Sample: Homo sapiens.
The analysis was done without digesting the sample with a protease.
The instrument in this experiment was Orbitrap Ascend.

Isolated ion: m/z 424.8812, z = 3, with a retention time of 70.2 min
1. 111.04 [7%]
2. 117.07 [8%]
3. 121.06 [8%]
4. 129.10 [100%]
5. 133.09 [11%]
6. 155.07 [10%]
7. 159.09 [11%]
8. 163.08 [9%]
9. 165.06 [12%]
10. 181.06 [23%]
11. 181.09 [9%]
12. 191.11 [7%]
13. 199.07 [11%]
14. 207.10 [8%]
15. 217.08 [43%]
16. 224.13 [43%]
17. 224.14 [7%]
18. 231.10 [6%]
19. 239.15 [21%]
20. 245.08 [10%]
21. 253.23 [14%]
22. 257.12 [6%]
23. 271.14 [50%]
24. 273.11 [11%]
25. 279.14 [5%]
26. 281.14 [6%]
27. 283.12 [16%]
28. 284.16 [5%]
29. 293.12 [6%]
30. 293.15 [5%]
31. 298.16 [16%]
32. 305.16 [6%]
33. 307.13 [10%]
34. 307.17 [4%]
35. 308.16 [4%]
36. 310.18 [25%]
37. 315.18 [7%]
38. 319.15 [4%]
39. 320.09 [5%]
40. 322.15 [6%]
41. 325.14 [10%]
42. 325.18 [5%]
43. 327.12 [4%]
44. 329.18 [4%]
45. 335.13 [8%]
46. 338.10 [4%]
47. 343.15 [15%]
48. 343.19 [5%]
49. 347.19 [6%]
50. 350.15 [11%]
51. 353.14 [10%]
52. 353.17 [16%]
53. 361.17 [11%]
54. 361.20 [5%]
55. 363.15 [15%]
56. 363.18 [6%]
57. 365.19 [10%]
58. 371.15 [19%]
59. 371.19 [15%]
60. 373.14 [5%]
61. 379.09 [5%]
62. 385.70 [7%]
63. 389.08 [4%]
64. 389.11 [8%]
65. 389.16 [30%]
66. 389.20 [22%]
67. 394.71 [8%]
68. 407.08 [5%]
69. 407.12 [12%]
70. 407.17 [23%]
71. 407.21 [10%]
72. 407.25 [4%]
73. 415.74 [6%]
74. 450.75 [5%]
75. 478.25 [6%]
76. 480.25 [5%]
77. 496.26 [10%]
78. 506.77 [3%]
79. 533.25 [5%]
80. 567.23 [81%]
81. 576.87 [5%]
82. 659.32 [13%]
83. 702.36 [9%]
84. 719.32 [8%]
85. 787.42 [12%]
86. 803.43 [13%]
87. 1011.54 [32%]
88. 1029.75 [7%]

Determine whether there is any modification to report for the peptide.
No, none to report.

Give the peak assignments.
310.18 = y2 | 496.26 = y3 | 659.32 = y4 | 787.42 = y5 | 450.75 = y6^2 | 245.08 = b2 | 373.14 = b3 | 389.20 = b6^2 | 293.15 = y2-NH3 | 478.25 = y3-H2O | 385.70 = y5-NH3^2 | 1011.54 = y7-NH3 | 217.08 = a2 | 159.09 = imm. W

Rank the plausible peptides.
DEQLKYWKY (99%)

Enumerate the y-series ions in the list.
y2, y3, y4, y5 and y6.